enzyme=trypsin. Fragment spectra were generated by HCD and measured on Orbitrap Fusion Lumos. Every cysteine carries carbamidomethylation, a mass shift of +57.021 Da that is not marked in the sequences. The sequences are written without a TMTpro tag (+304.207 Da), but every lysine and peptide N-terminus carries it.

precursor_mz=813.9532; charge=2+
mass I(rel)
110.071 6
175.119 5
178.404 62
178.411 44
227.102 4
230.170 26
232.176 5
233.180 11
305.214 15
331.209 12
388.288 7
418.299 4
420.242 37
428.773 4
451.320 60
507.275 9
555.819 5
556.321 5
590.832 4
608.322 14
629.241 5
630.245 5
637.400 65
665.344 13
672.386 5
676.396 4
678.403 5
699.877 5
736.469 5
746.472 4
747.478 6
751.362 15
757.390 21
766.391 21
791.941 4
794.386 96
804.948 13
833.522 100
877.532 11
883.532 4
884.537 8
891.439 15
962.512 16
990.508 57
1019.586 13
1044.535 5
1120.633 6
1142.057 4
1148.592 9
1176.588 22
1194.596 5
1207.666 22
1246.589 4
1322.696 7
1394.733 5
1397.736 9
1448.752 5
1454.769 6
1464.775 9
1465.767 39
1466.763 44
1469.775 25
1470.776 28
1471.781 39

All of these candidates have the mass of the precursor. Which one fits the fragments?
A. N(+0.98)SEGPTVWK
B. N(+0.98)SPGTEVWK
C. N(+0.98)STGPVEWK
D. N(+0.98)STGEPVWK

Candidate D: N(+0.98)STGEPVWK.

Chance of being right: 0.99
Fragment ions: internal-EP 227.102, tag ion 305.214, b1 420.242, y1 451.320, b2 507.275, b3 608.322, y2 637.400, b4 665.344, y3 736.469, a5 766.391, b5 794.386, precursor-H2O++ 804.948, y4 833.522, b6 891.439, a7 962.512, b7 990.508, y6 1019.586, y7 1120.633, a8 1148.592, b8 1176.588, y8 1207.666